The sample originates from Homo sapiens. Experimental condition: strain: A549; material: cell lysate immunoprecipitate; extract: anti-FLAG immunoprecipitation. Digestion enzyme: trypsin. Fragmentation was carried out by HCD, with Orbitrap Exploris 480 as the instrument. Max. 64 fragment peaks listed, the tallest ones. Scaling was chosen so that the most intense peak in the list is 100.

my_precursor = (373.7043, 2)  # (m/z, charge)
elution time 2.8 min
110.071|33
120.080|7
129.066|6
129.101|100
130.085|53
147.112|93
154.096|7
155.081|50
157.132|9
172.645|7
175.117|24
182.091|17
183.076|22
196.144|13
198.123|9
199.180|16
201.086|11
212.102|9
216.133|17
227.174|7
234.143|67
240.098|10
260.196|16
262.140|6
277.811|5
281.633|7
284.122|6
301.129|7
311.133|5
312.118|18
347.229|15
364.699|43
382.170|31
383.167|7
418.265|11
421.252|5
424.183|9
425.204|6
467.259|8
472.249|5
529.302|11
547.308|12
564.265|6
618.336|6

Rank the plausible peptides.
QAEAISK
Reliability: high, 99%
Next best: none found

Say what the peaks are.
y1-H2O+ 129.101, y1-NH3+ 130.085, y1+ 147.112, b2-H2O+ 182.091, b2-NH3+ 183.076, int(AE) 201.086, y2-H2O+ 216.133, y2+ 234.143, b3-H2O+ 311.133, b3-NH3+ 312.118, y3+ 347.229, p-H2O++ 364.699, b4-H2O+ 382.170, y4+ 418.265, y5-H2O+ 529.302, y5+ 547.308, y6+ 618.336

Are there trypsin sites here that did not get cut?
The peptide contains none.

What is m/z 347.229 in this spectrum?
It is y3+ at m/z 347.229: the last 3 residues (ISK), charge 1+.

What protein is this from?
KRR1 small subunit processome component homolog (KRR1, Q13601), residues 306 to 312.

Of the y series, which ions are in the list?
y1, y2, y3, y4, y5 and y6.